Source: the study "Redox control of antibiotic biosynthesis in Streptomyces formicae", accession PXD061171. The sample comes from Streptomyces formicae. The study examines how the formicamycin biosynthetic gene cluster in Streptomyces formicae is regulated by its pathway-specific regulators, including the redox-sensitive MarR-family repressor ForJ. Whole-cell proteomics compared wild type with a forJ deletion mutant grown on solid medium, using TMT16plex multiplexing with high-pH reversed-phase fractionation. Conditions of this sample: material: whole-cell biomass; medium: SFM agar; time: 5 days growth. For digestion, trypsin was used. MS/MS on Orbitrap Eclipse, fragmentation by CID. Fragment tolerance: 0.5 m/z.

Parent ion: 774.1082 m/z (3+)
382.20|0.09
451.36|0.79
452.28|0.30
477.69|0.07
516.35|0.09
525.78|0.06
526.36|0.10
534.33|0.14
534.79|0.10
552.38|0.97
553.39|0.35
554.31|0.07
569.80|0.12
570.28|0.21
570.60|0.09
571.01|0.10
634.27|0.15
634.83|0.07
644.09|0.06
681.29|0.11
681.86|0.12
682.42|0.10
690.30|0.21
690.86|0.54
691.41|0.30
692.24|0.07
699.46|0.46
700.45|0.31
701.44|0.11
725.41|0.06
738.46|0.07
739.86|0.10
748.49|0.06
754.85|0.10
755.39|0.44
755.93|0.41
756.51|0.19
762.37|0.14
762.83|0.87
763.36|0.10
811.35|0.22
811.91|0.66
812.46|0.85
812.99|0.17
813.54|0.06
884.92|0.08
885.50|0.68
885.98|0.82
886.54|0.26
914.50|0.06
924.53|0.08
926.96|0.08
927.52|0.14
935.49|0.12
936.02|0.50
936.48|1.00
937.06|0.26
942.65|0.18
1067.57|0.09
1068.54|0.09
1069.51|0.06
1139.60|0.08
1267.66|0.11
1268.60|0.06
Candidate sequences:
1. [TMTpro]-SFADQTLAQIELFTK[TMTpro] (fairly confident)
Chemical formula: C94[13C]14H172N20[15N]4O31
Calculated monoisotopic mass: 2319.2971 Da
Error: +2.4 ppm
Cleavages seen: 9 of 14
Protein match: Adenosylhomocysteinase (ahcY, A0ABY3WS63)
Location: 414-428
Protein's organism: Streptomyces formicae
Observed mass: 2319.303 Da
Ions assigned: [(451.36, "y1"), (552.38, "y2"), (699.46, "y3"), (812.46, "y4"), (725.41, "b4"), (1067.57, "b7"), (570.28, "b8^2"), (634.27, "b9^2"), (690.86, "b10^2"), (755.39, "b11^2"), (811.91, "b12^2"), (884.92, "b13^2"), (935.49, "b14^2"), (924.53, "y5-17"), (936.48, "b6-18"), (534.33, "b7^2 or y2-18"), (452.28, "y1+i"), (553.39, "y2+i")]